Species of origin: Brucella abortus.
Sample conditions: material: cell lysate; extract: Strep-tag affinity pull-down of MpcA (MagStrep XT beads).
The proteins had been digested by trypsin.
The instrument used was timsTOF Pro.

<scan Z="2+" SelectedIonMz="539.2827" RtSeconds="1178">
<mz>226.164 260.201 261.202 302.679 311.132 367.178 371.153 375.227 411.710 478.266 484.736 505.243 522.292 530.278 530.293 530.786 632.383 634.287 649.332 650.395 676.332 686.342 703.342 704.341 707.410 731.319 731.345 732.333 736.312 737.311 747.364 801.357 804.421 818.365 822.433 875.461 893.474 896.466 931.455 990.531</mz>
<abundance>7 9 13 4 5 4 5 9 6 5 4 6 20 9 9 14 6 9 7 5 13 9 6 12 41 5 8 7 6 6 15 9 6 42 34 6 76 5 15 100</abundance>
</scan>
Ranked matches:
1. SPADGKFDLK 99%
Modified residues: none
Elemental formula: C48H76N12O16
Calculated mass: 1076.5502 Da
Precursor error: +0.6 ppm
Explained intensity: 69%
Source protein: PepSY domain-containing protein (BruAb1_1612, Q57BQ0)
Position in protein: 69-78
Organism: Brucella abortus
Observed mass: 1076.551 Da
Stretches of unproven order: none
Assignments:
- 260.201: y2
- 371.153: b4
- 375.227: y3
- 522.292: y4
- 530.278: precursor-H2O 2+
- 632.383: y5-H2O
- 650.395: y5
- 703.342: b7
- 707.410: y6
- 801.357: b8-NH3
- 804.421: y7-H2O
- 818.365: b8
- 822.433: y7
- 875.461: y8-H2O
- 893.474: y8
- 931.455: b9
- 990.531: y9